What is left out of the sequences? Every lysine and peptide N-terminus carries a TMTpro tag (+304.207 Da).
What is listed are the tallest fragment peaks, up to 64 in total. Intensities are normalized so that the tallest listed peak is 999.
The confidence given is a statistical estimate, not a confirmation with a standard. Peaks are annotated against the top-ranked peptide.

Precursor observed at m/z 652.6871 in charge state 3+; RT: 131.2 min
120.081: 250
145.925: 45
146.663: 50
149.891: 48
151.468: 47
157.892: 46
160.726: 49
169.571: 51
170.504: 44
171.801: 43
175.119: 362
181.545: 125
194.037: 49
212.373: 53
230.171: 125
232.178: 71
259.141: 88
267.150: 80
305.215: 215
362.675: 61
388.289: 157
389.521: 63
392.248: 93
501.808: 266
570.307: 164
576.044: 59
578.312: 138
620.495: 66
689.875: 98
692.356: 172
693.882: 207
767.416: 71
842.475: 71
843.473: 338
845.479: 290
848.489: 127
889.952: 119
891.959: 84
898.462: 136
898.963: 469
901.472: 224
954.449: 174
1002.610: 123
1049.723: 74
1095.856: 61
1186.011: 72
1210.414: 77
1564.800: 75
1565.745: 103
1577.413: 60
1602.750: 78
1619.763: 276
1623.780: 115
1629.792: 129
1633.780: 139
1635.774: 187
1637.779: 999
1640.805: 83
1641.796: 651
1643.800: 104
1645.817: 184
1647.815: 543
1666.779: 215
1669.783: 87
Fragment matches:
175.119,y1 +R
570.307,y4 +FFT
1002.610,y5 +K
501.808,y5(2+)
689.875,y8(2+) +NFD
1564.800,y10 +GE
392.248,b1 +S
578.312,b3 +GE
692.356,b4 +N
954.449,b6 +FD
693.882,b7(2+) +K
767.416,b8(2+) +F
259.141,y2-NH3
842.475,FDKF internal
120.081,imm F
305.215,cleaved tag
Suggested sequence: SGENFDKFFTR (confidence 0.99)
PTMs: only the fixed ones
Intensity explained: 26%
Backbone bonds with an ion: 7 of 10
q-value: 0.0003
Protein: Protein kinase C gamma type (Prkcg, P63318)
Position in protein: 639-649
Protein's organism: Mus musculus
Observed mass: 1955.039 Da

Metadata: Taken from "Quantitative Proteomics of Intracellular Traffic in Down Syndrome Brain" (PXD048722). The sample analysed here came from Mus musculus. The sample: strain: Ts65Dn x B6C3F1 offspring; material: cerebral cortex synaptic fraction; extract: Triton-insoluble synaptic fraction. Protease for the digest: trypsin. MS used: Orbitrap Fusion.